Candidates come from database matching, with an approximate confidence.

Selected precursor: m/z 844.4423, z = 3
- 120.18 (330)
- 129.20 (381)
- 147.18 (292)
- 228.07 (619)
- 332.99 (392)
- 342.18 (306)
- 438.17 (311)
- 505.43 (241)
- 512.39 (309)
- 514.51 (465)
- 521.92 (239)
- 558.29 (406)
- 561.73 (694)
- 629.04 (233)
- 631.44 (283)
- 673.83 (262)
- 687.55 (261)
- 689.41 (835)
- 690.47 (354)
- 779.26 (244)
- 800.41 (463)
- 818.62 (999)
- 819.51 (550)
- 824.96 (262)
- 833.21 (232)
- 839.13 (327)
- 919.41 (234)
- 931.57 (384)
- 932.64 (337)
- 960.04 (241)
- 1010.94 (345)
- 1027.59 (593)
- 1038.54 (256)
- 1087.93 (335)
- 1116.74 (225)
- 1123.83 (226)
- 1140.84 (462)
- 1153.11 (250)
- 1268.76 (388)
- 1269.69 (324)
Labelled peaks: [(147.18, "y1 +K"), (689.41, "y7"), (818.62, "y8 +E"), (931.57, "y9 +I"), (1116.74, "y11 +GQ"), (1038.54, "y19²⁺"), (228.07, "b2 +[Carbamyl]-AI"), (1027.59, "b9"), (514.51, "b9²⁺"), (1268.76, "b11 +IQ"), (129.20, "y1-H2O"), (687.55, "y13-H2O²⁺"), (505.43, "b9-H2O²⁺"), (120.18, "imm(F)"), (690.47, "y7 M+1"), (819.51, "y8 M+1"), (1269.69, "b11 M+1")]
Ranking:
1. [Carbamyl]-AILDAQRDTIQFGQIEGATDVVK - 50%

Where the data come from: Derived from Methylorubrum extorquens PA1. Digestion of the proteins employed trypsin. MS/MS on Orbitrap Fusion, fragmentation by HCD. Low-resolution MS/MS; allow 0.5 m/z on fragment masses.